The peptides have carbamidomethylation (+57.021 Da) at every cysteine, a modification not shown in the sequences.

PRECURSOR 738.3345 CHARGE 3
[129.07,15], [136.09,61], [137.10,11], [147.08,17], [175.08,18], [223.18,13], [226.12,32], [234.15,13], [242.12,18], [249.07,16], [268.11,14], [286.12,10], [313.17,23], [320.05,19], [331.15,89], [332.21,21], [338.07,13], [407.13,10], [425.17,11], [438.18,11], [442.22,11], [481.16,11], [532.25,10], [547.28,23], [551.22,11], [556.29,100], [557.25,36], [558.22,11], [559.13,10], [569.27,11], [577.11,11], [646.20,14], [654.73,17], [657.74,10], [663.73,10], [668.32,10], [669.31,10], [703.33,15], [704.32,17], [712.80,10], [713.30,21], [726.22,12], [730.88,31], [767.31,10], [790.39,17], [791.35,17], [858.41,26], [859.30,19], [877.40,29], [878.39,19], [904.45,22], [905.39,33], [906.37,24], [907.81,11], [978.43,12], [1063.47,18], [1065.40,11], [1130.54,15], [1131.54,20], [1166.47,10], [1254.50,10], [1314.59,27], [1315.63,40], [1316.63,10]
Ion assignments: y1 147.08, y2 234.15, y3 331.15, y5 556.29, y6 703.33, y7 790.39, y8 877.40, y9 978.43, y10 1065.40, y11 1166.47, y14(2+) 726.22, y20(2+) 1063.47, b2 175.08, b3 338.07, b4 425.17, y1-18 129.07, y3-18 313.17, y4-17 442.22, b3-18 320.05, b4-18 407.13, Y immonium 136.09, y5 M+1 557.25, y8 M+1 878.39
Peptide call: SSYSSSYTPSTSTSSFPQPSK (99%)
Calculated mass: 2211.9808 Da; Precursor mass error: +0.4 ppm; Matched intensity: 46%; Source protein: Uncharacterized protein (Tery_4773, Q10VJ8); Residues whose order the peaks leave open: S5-Y7, T8-S10, P17-Q18

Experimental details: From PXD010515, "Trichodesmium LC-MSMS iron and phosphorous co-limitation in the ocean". Organism of origin: Trichodesmium erythraeum IMS101. Experimental condition: strain: IMS101. Digestion was done with trypsin. These spectra were measured on Orbitrap Fusion. Fragment m/z values are accurate only to about 0.5.